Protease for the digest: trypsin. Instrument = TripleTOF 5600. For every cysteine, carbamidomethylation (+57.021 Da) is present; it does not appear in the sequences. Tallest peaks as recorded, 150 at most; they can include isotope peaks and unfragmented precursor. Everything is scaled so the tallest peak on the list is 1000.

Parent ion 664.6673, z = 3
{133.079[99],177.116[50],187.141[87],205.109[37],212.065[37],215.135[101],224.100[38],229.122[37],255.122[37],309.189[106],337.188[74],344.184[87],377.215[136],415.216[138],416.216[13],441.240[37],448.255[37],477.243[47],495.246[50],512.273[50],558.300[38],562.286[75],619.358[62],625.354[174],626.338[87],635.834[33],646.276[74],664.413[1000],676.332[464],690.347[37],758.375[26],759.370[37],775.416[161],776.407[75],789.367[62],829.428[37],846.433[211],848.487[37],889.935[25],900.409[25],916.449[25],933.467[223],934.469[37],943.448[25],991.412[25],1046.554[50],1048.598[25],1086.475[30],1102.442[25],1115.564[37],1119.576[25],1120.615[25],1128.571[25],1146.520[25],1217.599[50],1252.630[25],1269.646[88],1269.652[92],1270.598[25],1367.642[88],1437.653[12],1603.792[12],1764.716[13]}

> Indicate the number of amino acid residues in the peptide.
Residue count: 19.

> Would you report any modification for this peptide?
Yes (phosphorylation on S9).

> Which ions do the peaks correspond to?
y3 (377.215); y4 (448.255); y5 (562.286); y6 (676.332); y7 (775.416); y8 (846.433); y9 (933.467); y10 (1046.554); y12 (1270.598); y13 (1367.642); b3 (344.184); b4 (415.216); b5 (512.273); b6 (625.354); b12 (1217.599); y7-NH3 (758.375); y8-NH3 (829.428); y9-NH3 (916.449); y11-H3PO4 (1115.564); y11-H3PO4 2+ (558.300); y13-H3PO4 (1269.652); a2 (187.141); b4 13C (416.216); y9 13C (934.469)

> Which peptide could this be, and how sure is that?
{"TLEAPLPGS(ph)LSAVNNATTR": "almost certain, 99%"}